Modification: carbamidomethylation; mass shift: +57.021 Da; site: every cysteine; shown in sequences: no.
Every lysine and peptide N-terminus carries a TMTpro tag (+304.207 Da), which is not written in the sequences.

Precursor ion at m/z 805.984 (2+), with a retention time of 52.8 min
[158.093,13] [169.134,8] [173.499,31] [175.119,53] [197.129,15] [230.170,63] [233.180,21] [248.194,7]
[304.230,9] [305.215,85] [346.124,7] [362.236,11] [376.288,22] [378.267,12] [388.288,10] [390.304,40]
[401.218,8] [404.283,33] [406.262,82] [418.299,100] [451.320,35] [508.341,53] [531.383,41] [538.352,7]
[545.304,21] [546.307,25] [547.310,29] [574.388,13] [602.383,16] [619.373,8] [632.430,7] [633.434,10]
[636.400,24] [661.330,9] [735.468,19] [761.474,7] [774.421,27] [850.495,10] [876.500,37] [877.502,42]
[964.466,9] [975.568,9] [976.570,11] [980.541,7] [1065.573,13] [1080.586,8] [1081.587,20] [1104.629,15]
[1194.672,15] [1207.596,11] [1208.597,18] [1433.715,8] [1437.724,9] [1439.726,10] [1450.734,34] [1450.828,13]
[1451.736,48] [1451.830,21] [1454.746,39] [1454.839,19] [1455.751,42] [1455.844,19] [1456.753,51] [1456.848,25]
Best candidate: LITEDVQGK - 99%
Modified residues: only the fixed ones; Matched intensity: 32%; Bonds covered: 8 of 8; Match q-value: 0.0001; Observed mass: 1609.953 Da; Order not shown by the fragments: none
Peaks accounted for: 305.215: intact tag; 346.124: int. TED; 390.304: a1; 418.299: b1; 451.320: y1; 508.341: y2; 531.383: b2; 619.373: y3-NH3; 632.430: b3; 636.400: y3; 735.468: y4; 761.474: b4; 850.495: y5; 876.500: b5; 975.568: b6; 976.570: b6 iso1; 1080.586: y7

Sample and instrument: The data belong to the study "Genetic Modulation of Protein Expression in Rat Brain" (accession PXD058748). Sample: Rattus norvegicus. Sample details: material: whole brain. The proteins underwent trypsin digestion. Fragmentation was carried out by HCD, with Orbitrap Fusion as the instrument.